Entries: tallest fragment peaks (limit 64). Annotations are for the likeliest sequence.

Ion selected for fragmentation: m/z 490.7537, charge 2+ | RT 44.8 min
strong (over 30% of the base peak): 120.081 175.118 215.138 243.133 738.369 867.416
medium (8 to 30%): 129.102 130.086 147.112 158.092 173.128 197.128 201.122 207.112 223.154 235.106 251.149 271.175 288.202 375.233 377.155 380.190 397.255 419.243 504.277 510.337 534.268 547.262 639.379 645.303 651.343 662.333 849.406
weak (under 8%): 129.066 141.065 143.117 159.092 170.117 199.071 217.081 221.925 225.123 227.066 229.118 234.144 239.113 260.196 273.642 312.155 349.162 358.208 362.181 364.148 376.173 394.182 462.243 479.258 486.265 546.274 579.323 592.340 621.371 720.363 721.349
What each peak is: y1 (175.118); y2 (288.202); y3 (375.233); y4 (504.277); y5 (651.343); y6 (738.369); y7 (867.416); b2 (243.133); y1-NH3 (158.092); y2-NH3 (271.175); y3-NH3 (358.208); y4-H2O (486.265); y6-H2O (720.363); y6-NH3 (721.349); y7-H2O (849.406); b2-H2O (225.123); b3-H2O (312.155); a2 (215.138); int SL-CO (173.128); int ES-H2O (199.071); int SL (201.122); int SF-CO (207.112); int ES (217.081); int SF (235.106); int ESF (364.148); Imm-F (120.081)
Suggested sequence: LESFESLR
Confidence: almost certain, 99%
PTMs: none; Elemental formula: C43H69N11O15; Calculated mass: 979.4975 Da; Cleavages seen: 7 of 7; From protein: Rho guanine nucleotide exchange factor 2 (Arhgef2, Q60875); Protein's organism: Mus musculus

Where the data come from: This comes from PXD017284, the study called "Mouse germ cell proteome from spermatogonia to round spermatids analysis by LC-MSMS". Sample: Mus musculus. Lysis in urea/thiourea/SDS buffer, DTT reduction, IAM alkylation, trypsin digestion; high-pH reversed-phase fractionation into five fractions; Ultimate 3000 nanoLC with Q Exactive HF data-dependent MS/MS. Sample conditions: material: male germ cells; fraction: fraction 1. Proteolytic enzyme: trypsin. Run on Q Exactive HF, fragmented with HCD.